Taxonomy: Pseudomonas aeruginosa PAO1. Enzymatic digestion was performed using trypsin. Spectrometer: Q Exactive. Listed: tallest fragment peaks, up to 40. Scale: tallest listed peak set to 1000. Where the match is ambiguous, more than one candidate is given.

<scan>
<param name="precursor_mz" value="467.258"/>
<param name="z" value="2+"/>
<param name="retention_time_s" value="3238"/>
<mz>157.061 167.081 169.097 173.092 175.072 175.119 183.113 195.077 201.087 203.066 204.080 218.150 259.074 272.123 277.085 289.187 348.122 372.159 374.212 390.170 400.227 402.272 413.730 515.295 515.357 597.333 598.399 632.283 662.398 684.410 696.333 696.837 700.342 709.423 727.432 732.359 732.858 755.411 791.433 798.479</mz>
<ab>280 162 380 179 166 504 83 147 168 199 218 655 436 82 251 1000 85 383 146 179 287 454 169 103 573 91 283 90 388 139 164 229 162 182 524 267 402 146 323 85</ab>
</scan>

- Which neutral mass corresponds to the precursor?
  Computed: 932.501 Da. Method: (m/z − 1.00728) × 2.

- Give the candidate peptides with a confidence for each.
  AAEM(+15.99)LLAAK, confident

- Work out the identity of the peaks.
  218.150 -> y2, 272.123 -> b3, 289.187 -> y3, 348.122 -> int AEM(+15.99), 372.159 -> int EM(+15.99)L-18, 374.212 -> int M(+15.99)LL, 390.170 -> int EM(+15.99)L, 402.272 -> y4, 515.357 -> y5, 662.398 -> y6, 727.432 -> y7-64, 791.433 -> y7

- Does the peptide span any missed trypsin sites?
  No missed sites.